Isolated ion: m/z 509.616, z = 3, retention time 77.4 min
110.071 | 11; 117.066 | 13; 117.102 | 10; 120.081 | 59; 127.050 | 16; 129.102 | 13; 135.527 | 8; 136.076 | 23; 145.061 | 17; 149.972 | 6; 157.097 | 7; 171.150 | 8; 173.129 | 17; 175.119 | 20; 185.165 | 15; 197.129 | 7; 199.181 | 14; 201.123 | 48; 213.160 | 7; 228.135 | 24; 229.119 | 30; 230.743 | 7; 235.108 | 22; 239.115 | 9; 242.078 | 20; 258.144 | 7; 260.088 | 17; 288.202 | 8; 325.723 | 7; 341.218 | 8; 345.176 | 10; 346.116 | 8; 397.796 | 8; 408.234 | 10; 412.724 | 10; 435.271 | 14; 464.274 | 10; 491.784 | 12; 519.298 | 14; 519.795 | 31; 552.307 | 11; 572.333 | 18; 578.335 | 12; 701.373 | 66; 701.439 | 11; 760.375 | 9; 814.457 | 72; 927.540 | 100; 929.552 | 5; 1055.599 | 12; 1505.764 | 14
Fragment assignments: y7 = 927.540 | y6 = 814.457 | y5 = 701.373 | immonium F = 120.081 | internal DI-CO = 201.123 | y8-NH3(2+) = 519.795 | internal DI = 229.119 | internal VQ = 228.135 | b3-H2O = 242.078 | y1 = 175.119 | y4 = 572.333 | b2 = 145.061 | b3 = 260.088 | b2-H2O = 127.050 | internal IV-CO = 185.165 | y8-H2O(2+) = 519.298 | y3 = 435.271 | a2 = 117.066 | y8 = 1055.599 | immonium H = 110.071 | y7(2+) = 464.274 | internal IVQ = 341.218 | y2 = 288.202 | internal IV = 213.160
Rank 1: GSDIVQLIEHFIR
Confidence: 0.99
Mods: none
Formula: C69H111N19O20
Theoretical neutral mass: 1525.8253 Da
Intensity explained: 70%
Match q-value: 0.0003
Measured neutral mass: 1525.826 Da

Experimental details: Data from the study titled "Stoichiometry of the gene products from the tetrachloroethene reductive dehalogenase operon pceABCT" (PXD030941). Peptides were generated by digestion with trypsin. The mass spectrometer used for acquisition was Orbitrap Exploris 480.